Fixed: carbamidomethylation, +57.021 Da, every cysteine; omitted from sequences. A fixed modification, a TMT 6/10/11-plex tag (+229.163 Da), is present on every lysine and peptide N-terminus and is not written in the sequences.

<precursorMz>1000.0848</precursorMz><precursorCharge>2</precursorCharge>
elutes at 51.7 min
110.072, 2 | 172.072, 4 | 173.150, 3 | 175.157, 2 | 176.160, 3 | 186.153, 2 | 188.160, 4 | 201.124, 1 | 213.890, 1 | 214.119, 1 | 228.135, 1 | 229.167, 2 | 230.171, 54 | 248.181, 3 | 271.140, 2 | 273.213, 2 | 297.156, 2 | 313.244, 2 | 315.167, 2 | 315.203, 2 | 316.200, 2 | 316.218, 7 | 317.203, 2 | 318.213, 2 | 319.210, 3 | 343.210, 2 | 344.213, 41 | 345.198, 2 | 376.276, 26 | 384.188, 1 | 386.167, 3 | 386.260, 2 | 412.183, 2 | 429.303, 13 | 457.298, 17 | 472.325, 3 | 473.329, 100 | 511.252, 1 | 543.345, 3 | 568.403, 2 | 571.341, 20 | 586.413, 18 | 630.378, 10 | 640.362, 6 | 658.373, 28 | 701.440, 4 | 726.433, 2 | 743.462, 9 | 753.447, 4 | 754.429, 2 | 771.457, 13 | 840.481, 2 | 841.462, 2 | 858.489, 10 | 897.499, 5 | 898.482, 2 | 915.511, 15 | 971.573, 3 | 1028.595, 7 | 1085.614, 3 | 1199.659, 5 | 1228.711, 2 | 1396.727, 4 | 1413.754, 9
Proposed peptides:
* NINSISGIGNVDIPK - 99%
Mods: only the fixed ones | Chemical formula: C82[13C]8H153N21[15N]2O27 | Bonds covered: 14 of 14 | Species: Plasmodium falciparum | Observed mass: 1998.155 Da
Explained peaks: y1 376.276, y2 473.329, y3 586.413, y4 701.440, y7 971.573, y10 1228.711, b1 344.213, b2 457.298, b3 571.341, b4 658.373, b5 771.457, b6 858.489, b7 915.511, b8 1028.595, b9 1085.614, b10 1199.659, b12 1413.754, y3-H2O 568.403, b4-H2O 640.362, b5-H2O 753.447, b5-NH3 754.429, b6-H2O 840.481, b6-NH3 841.462, b7-H2O 897.499, b7-NH3 898.482, b12-NH3 1396.727, a1 316.218, a2 429.303, a3 543.345, a4 630.378, a5 743.462, GN internal 172.072, SI internal 201.124, NV internal 214.119, IN internal 228.135, GNV internal 271.140, INS-H2O internal 297.156, INS internal 315.167, GNVD internal 386.167, intact tag 230.171

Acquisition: Organism of origin: Plasmodium falciparum. Sample details: run type: fraction series; material: live cells; treatment: SC83288 dose series and vehicle (DMSO); thermal challenge temperature: 37 °C; TMT channels: 10-point SC83288 concentration range and DMSO; fraction: 8. Proteins were proteolysed with trypsin. Spectra from Q Exactive, fragmentation method HCD.